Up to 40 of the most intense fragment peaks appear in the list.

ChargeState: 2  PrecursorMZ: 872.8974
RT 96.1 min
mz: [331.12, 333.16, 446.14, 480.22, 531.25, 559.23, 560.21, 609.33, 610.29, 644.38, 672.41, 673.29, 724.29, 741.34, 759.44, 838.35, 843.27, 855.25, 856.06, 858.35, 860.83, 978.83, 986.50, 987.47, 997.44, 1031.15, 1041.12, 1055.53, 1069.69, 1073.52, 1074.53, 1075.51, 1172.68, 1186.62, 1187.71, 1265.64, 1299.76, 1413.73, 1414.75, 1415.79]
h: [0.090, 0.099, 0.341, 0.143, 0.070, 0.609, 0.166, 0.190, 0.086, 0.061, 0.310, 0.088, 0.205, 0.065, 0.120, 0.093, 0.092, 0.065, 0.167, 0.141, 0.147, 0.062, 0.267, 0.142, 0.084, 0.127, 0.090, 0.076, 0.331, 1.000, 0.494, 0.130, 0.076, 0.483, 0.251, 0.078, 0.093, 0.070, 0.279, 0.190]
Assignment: [+57.0215]-IC[+57.0215]DLLSDFDEFSAR
P(correct): 0.90
Formula: C75H113N19O27S; Calculated mass: 1743.7774 Da; Matched intensity: 78%; Bond coverage: 9 of 13; From protein: Adenylosuccinate synthetase isozyme 1 (Adss1, P28650); Precursor neutral mass: 1743.780 Da
Interpreted peaks: 1073.52 is y(9) | 559.23 is b(4) | 1074.53 is y(9) isotope | 1186.62 is y(10) | 446.14 is b(3) | 672.41 is b(5) | 1414.75 is y(12) | 986.50 is y(8) | 1187.71 is y(10) isotope | 724.29 is y(6) | 1415.79 is y(12) isotope | 609.33 is y(5) | 560.21 is b(4) isotope | 480.22 is y(4) | 987.47 is y(8) isotope | 759.44 is b(6) | 333.16 is y(3) | 1299.76 is y(11) | 331.12 is b(2) | 673.29 is b(5) isotope | 610.29 is y(5) isotope | 1265.64 is b(10) | 1055.53 is y(9)-18 | 531.25 is a(4) | 741.34 is b(6)-18 | 644.38 is a(5)

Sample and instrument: Sample organism: Mus musculus. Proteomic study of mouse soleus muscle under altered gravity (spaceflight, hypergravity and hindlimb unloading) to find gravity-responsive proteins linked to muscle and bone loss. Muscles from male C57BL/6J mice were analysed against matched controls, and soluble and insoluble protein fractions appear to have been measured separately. The peptides come from proteins digested with trypsin. Instrument and fragmentation method: LTQ Orbitrap Elite, CID. The fragment scans are low resolution (about ±0.5 m/z).